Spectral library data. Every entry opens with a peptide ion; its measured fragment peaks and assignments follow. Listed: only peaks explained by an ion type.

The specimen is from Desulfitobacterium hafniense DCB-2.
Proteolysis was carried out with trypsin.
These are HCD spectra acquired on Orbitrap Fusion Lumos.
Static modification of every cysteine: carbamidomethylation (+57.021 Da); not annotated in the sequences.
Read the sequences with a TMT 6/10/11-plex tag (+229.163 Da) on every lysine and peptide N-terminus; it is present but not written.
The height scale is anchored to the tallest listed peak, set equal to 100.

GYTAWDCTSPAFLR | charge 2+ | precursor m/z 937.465
<pre>
- 120.081/19 imm(F)
- 158.093/17 y1-NH3
- 159.092/22 imm(W)
- 169.098/30 internal-PA
- 175.120/97 y1
- 230.171/83 cleaved tag
- 256.130/17 internal-SPA
- 259.198/19 a1
- 271.178/19 y2-NH3
- 287.193/66 b1
- 316.167/45 internal-PAF
- 418.247/16 y3-NH3
- 422.262/57 a2
- 450.257/52 b2
- 523.311/23 a3
- 551.306/70 b3
- 586.337/30 y5-NH3
- 594.348/23 a4
- 603.364/33 y5
- 622.343/89 b4
- 690.395/19 y6
- 808.422/23 b5
- 809.425/23 b5+i
- 923.450/78 b6
- 951.475/92 y8
- 952.477/100 y8+i
- 1066.501/24 y9
- 1252.580/15 y10
</pre>
Conf.: 99%

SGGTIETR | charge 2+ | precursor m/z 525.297
<pre>
- 102.055/8 imm(E)
- 158.093/25 y1-NH3
- 175.119/70 y1
- 230.171/32 cleaved tag
- 231.098/10 internal-ET
- 259.141/22 y2-NH3
- 276.167/100 y2
- 317.203/9 b1
- 431.247/9 b3
- 504.300/10 a4
- 532.295/58 b4
- 617.384/11 a5
- 645.379/38 b5
- 733.386/10 y7
- 746.427/9 a6
- 774.421/50 b6
</pre>
Conf.: 99%

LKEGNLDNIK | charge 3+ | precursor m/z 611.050
<pre>
- 230.171/100 cleaved tag
- 315.261/9 a1
- 343.256/13 b1
- 376.278/37 y1
- 415.283/7 b3^2
- 489.362/10 y2
- 500.816/18 b5^2
- 603.406/27 y3
- 605.379/6 parent-NH3^3
- 614.872/23 b7^2
- 615.373/25 b7^2+i
- 671.893/15 b8^2
- 672.394/21 b8^2+i
- 718.434/15 y4
- 1000.617/10 b5
</pre>
Conf.: 99%